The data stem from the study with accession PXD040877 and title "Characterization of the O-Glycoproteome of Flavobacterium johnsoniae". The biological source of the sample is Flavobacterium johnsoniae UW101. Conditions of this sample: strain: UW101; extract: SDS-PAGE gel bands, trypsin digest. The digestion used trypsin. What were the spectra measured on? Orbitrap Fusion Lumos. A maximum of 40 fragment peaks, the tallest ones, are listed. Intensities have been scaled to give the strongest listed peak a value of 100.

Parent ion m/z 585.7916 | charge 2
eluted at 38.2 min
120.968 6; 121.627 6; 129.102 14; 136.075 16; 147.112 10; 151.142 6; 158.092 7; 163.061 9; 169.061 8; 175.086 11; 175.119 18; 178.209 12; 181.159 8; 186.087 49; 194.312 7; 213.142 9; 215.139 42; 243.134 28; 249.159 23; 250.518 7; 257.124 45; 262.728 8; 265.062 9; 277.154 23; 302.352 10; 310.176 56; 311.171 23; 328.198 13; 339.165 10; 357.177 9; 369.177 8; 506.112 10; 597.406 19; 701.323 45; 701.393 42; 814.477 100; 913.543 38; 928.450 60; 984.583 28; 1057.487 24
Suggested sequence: IENIDTYFR
Conf.: 0.98
Modifications: none
Chemical formula: C53H79N13O17
Calculated mass: 1169.5717 Da
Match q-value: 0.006
Protein's organism: Flavobacterium johnsoniae
Explained peaks: 928.450 y_7; 701.323 y_5; 215.139 a_2; 243.134 b_2; 1057.487 y_8; 175.119 y_1; 136.075 Imm-Y; 339.165 b_3-H2O; 357.177 b_3; 158.092 y_1-NH3
Looks chimeric with: ANAVLNALVER/2 at m/z 585.33, with 186.087 b_2; 257.124 b_3; 701.393 y_6; 814.477 y_7; 913.543 y_8; 984.583 y_9